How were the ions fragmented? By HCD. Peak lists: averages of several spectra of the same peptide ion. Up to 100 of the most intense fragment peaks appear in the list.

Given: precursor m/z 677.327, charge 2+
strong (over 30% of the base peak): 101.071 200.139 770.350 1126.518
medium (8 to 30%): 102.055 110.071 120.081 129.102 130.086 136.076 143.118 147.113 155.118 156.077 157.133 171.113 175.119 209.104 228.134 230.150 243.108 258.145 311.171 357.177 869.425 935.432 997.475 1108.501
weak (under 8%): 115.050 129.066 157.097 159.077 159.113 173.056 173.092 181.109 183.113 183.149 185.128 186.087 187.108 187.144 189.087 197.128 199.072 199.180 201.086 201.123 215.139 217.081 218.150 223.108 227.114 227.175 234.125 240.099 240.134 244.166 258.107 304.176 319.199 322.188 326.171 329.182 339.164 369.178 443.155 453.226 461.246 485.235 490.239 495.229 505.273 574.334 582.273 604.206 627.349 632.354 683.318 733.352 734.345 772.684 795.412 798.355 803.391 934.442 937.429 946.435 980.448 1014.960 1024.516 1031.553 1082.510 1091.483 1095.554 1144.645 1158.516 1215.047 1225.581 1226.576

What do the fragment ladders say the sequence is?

Neutral precursor mass: 1352.639 Da, from m/z 677.327 at charge 2+.

y ions read from the C-terminal end; the starting point is water plus a proton (19.018):
y1 175.119: +156.101 = R
y2 322.188: +147.069 = F
y3 453.226: +131.038 = M
y4 582.273: +129.047 = E
y5 683.318: +101.045 = T
y6 770.350: +87.032 = S
y7 869.425: +99.075 = V
y8 997.475: +128.050 = Q
y9 1126.518: +129.043 = E
y10 1225.581: +99.063 = V
MH+ minus the last y ion: 128.07 = possibly Q, or A + G

In the b series, reading runs from the N-terminus and begins at a proton (1.007):
b ion 129.066: +128.059 = possibly Q, or A + G
b ion 228.134: +99.068 = V
b ion 357.177: +129.043 = E
b ion 485.235: +128.058 = Q

These steps get as far as <gap 128.059>VEQVSTEMFR, leaving the gaps open.

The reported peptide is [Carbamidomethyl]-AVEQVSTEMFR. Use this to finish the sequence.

128.059 Da is [Carbamidomethyl]-A, whose residues add up to 128.059.
Peptide mass: 1352.639 Da (calculated).

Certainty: firm, 99%
Peak assignments:
101.07	a1
102.06	Imm-E
120.08	Imm-F
129.07	b1
159.11	int VS-CO
175.12	y1
187.11	int VS
189.09	int ST
200.14	a2
228.13	b2
240.10	int EQ-H2O
258.11	int EQ
304.18	y2-H2O
322.19	y2
329.18	a3
339.16	b3-H2O
357.18	b3
453.23	y3
485.24	b4
490.24	y8-H2O++
582.27	y4
683.32	y5
770.35	y6
869.43	y7
980.45	y8-NH3
997.48	y8
1108.50	y9-H2O
1126.52	y9
1225.58	y10
1226.58	y10 isotope